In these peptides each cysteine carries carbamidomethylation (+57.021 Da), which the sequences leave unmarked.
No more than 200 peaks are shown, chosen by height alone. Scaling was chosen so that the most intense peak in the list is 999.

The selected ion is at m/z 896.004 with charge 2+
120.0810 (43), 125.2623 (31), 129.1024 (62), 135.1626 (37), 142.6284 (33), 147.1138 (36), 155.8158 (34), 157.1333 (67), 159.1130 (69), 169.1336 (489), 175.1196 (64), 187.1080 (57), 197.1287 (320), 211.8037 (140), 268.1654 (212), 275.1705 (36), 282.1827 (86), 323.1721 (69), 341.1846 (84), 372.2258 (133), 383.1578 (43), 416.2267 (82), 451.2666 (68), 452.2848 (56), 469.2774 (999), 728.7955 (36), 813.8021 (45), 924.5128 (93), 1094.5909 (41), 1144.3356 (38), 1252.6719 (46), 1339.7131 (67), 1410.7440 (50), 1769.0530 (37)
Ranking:
1. LAPVASGTGLGDLGLPPGAK [0.90]
Modified residues: none; Chemical formula: C80H135N21O25; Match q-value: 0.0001; Neutral mass: 1789.993 Da
Explained peaks: 147.1138 -> y(1), 275.1705 -> y(3), 372.2258 -> y(4), 469.2774 -> y(5), 1252.6719 -> y(14), 1339.7131 -> y(15), 1410.7440 -> y(16), 282.1827 -> b(3), 452.2848 -> b(5), 924.5128 -> b(11), 129.1024 -> y(1)-H2O, 157.1333 -> a(2), 169.1336 -> int(PV-CO), 197.1287 -> int(PV), 268.1654 -> int(APV), 323.1721 -> int(PPGA)

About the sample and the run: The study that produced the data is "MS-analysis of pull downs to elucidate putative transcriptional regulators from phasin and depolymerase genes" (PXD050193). Taxon: Cupriavidus necator H16. Sample details: strain: Re2058/pCB113 (derived from H16); material: promoter pull-down eluate from crude protein extract; medium: mineral salts medium with canola oil and urea; treatment: promoter DNA pull-down. Proteins were subjected to digestion with trypsin. The experiment used Q Exactive HF as its mass spectrometer. Multiply charged fragments may be listed at their singly charged m/z, since the data were charge-deconvoluted.